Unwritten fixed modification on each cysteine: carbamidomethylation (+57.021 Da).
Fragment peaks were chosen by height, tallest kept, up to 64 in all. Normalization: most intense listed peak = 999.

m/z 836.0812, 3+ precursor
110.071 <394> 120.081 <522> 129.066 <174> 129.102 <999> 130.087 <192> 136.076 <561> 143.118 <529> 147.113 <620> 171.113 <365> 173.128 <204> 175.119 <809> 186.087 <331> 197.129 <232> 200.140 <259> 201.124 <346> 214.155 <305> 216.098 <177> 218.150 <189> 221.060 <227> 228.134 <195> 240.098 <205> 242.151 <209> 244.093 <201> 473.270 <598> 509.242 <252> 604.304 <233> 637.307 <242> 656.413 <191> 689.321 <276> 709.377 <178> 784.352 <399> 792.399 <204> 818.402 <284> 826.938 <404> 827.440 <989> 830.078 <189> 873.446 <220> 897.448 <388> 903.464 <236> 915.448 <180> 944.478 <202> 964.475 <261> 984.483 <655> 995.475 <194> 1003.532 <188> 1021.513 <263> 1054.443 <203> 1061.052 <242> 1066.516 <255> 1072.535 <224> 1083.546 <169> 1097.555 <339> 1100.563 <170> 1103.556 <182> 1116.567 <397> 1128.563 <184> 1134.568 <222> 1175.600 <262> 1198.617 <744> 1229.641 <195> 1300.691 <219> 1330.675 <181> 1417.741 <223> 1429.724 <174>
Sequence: AVTGYKDPYTGQQISLFQAM[Dioxidation]QK, tentative
Neutral mass: 2505.222 Da
Peak labels: 147.113 = y1, 509.242 = y4, 637.307 = y5, 784.352 = y6, 897.448 = y7, 984.483 = y8, 1097.555 = y9, 171.113 = b2, 995.475 = b9, 129.102 = y1-H2O, 130.087 = y1-NH3, 604.304 = y10-H2O(2+), 143.118 = a2, 830.078 = p-H2O(3+), 120.081 = immonium F, 136.076 = immonium Y

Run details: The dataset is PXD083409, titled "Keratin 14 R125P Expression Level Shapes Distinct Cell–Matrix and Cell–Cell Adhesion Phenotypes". The sample originates from Homo sapiens. Conditions of this sample: material: integrin adhesion complexes from keratinocytes; time: 72 h culture; extract: DTBP-crosslinked integrin adhesion complex isolation, in-gel trypsin digestion. Proteins were subjected to digestion with trypsin. Instrument of acquisition: Q Exactive HF.